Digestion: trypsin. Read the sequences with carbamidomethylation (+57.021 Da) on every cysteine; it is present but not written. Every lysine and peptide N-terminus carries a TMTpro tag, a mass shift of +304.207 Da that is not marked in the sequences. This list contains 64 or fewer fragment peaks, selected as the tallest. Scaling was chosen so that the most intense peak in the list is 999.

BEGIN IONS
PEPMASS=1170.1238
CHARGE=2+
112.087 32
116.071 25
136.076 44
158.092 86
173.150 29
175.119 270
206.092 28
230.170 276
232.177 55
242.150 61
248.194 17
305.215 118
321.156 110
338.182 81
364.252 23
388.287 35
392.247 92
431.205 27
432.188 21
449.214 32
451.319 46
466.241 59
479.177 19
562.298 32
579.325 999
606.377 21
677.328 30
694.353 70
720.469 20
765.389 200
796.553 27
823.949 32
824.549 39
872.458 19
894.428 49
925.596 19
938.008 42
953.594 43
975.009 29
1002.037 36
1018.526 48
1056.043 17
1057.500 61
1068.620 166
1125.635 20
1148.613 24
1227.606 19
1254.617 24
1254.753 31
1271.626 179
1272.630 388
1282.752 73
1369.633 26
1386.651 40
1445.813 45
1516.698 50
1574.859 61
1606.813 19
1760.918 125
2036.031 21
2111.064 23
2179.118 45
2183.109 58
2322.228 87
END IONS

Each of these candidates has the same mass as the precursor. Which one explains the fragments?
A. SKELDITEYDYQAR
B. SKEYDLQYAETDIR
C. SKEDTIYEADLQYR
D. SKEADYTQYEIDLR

C
b and y ions with a match: 5 for A, 5 for B, 18 for C and 5 for D.

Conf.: very high
Annotated peaks: 112.09 [immonium R-NH3], 136.08 [immonium Y], 158.09 [y1-NH3], 175.12 [y1], 242.15 [LQ internal], 305.22 [whole tag], 321.16 [y2-NH3], 338.18 [y2], 364.25 [a1], 392.25 [b1], 449.21 [y3-NH3], 466.24 [y3], 479.18 [YEAD internal], 562.30 [y4-NH3], 579.33 [y4], 677.33 [y5-NH3], 694.35 [y5], 765.39 [y6], 796.55 [a2], 824.55 [b2], 872.46 [b10-NH3 2+], 894.43 [y7], 925.60 [a3], 953.59 [b3], 1057.50 [y8], 1068.62 [b4], 1254.75 [a6], 1271.63 [y10], 1282.75 [b6], 1369.63 [y11-NH3], 1386.65 [y11], 1445.81 [b7], 1574.86 [b8], 1760.92 [b10]